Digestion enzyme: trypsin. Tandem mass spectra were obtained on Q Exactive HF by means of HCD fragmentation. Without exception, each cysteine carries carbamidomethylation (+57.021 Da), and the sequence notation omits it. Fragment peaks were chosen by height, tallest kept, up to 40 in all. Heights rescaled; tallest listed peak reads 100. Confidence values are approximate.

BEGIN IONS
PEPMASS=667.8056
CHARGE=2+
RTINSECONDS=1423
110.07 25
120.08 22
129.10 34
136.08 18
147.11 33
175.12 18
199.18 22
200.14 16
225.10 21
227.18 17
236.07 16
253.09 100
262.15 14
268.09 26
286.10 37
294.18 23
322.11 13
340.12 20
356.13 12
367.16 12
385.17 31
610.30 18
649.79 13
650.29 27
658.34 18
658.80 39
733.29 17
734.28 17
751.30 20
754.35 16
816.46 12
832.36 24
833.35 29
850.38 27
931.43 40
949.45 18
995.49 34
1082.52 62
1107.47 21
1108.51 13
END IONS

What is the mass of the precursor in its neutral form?
1333.597 Da; that is (m/z − 1.00728) times 2.

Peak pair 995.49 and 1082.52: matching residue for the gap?
The residue matching the gap of 87.03 is serine (S), residue mass 87.03.

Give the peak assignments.
253.09: b2; 1082.52: y10; 658.80: precursor-H2O²⁺; 129.10: y1-H2O; 995.49: y9; 147.11: y1; 110.07: Imm-H; 294.18: y2; 120.08: Imm-F; 225.10: a2; 340.12: b3; 610.30: y11²⁺; 754.35: y6; 322.11: b3-H2O

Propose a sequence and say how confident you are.
1. DHSGALMAEEFK (confident)

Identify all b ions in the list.
b2 and b3.

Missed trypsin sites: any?
Missed sites: 0.

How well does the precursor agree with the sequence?
That is an error of -0.5 ppm, since the calculated m/z is 667.8059.

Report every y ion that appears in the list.
y1, y2, y6, y9, y10 and y11.